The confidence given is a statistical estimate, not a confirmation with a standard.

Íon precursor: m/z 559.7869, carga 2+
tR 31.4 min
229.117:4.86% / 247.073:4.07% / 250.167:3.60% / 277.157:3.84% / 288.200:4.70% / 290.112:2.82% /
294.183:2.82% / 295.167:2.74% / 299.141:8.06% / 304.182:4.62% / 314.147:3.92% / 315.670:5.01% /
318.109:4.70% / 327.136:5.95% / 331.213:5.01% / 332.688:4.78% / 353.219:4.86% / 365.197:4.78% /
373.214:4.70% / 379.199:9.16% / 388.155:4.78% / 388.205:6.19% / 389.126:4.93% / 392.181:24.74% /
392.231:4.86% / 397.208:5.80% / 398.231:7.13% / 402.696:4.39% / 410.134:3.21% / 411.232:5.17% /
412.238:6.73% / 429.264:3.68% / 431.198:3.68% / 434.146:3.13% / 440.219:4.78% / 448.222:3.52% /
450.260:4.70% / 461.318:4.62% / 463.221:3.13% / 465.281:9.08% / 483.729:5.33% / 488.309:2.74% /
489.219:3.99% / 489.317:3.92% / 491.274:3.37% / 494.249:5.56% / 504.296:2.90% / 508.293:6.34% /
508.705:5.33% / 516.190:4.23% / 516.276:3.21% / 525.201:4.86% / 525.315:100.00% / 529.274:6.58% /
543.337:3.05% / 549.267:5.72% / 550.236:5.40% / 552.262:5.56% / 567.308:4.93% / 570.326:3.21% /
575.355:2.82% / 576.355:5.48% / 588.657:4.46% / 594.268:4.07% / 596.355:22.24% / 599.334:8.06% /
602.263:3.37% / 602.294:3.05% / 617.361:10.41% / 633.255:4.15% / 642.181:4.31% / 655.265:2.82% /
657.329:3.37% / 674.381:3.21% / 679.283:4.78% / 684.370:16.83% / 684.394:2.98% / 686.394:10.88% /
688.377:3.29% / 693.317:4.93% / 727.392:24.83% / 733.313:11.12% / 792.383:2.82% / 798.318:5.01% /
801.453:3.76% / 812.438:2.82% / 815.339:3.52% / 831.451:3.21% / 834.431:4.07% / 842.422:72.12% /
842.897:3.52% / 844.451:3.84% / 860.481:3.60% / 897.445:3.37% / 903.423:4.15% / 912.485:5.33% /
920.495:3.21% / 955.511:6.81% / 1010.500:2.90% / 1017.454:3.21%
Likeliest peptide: YLDMAPPGVR
Confidence: confident
Also possible: none in contention
Formula: C50H79N13O14S | Calculated monoisotopic mass: 1117.5590 Da | Mass error: +0.2 ppm | Share of listed intensity explained: 40% | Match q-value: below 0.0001 | Species: Brucella abortus | Residues whose order the peaks leave open: G8-R10
Fragment annotation: b2 277.157, y3 331.213, b3 392.181, y4-NH3 411.232, int. LDMA 431.198, y5-NH3 508.293, y5 525.315, b5 594.268, y6 596.355, y7 727.392, y8 842.422, y9 955.511

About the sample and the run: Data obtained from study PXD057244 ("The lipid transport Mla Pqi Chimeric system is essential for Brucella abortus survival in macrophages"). The sample derives from Brucella abortus. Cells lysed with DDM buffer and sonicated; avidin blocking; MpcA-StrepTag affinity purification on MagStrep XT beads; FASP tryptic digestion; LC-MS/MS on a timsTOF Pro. Conditions of this sample: material: cell lysate; extract: Strep-tag affinity pull-down of MpcA (MagStrep XT beads). Proteins were digested with trypsin. Which instrument? timsTOF Pro.